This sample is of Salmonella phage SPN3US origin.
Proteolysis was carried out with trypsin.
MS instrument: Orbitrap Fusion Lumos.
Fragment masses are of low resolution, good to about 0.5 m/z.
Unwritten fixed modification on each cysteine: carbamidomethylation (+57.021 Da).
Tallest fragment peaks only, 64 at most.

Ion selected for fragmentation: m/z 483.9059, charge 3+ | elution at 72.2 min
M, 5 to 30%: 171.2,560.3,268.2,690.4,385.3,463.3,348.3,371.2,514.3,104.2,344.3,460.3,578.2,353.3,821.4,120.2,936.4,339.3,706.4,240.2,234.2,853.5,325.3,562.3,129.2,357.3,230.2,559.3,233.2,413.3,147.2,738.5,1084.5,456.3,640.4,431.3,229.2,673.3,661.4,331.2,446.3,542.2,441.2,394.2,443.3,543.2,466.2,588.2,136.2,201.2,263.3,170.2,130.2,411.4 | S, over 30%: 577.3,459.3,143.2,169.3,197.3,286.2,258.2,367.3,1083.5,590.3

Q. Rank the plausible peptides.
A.
1. AVPVFDMLNDNSK	firm

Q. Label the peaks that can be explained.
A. imm M = 104.2, imm F = 120.2, y1-H2O = 129.2, a2 = 143.2, y1 = 147.2, b2 = 171.2, y2 = 234.2, a3 = 240.2, b3 = 268.2, y3-NH3 = 331.2, a4 = 339.3, y3 = 348.3, b4 = 367.3, y7 2+ = 411.4, y4-NH3 = 446.3, y4 = 463.3, b5 = 514.3, y9 2+ = 542.2, y5-H2O = 559.3, y5-NH3 = 560.3, y5 = 577.3, y5 isotope = 578.2, y11 2+ = 640.4, y6-NH3 = 673.3, y6 = 690.4, y7 = 821.4, y8 = 936.4, y9 = 1083.5, y9 isotope = 1084.5

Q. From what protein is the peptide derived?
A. Uncharacterized protein (SPN3US_0038, G5DED1), residues 97 to 109.

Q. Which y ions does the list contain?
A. y1, y2, y3, y4, y5, y6, y7, y8, y9 and y11.

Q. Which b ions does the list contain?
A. b2, b3, b4 and b5.

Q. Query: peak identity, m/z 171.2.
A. The peak at m/z 171.2 belongs to b2, i.e. the first 2 residues (AV), charge 1+.